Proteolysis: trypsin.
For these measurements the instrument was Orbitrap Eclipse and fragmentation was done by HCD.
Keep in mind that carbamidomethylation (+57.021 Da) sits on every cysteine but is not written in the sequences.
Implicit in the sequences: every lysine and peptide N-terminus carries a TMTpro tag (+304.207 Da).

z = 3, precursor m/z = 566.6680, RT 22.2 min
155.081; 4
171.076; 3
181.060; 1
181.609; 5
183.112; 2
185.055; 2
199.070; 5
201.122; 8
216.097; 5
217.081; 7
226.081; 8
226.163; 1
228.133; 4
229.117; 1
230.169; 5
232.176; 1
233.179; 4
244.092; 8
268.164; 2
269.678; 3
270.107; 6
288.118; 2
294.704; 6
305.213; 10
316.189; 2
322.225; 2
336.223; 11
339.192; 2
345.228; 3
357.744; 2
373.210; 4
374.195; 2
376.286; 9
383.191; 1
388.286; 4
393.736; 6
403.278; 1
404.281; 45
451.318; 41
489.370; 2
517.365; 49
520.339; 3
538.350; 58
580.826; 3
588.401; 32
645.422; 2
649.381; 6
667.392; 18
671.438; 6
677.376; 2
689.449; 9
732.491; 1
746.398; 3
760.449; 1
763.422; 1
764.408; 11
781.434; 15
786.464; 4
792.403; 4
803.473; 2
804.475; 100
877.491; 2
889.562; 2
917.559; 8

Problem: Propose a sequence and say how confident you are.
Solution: VIATDINESK, secure, 99%

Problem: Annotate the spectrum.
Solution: y1+ 451.318; y1++ 226.163; y2+ 538.350; y2++ 269.678; y3+ 667.392; y4+ 781.434; b1+ 404.281; b2+ 517.365; b3+ 588.401; b4+ 689.449; b5+ 804.475; b6+ 917.559; y2-H2O+ 520.339; y3-H2O+ 649.381; y4-H2O+ 763.422; y4-NH3+ 764.408; y5-NH3+ 877.491; b4-H2O+ 671.438; b5-H2O+ 786.464; a1+ 376.286; a2+ 489.370; a6+ 889.562; internal-TD-H2O 199.070; internal-DI-CO 201.122; internal-NE-CO 216.097; internal-TD 217.081; internal-NE-H2O 226.081; internal-IN 228.133; internal-DI 229.117; internal-NE 244.092; internal-ATD-H2O 270.107; internal-ATD 288.118; intact tag 305.213

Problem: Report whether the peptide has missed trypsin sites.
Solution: None were missed.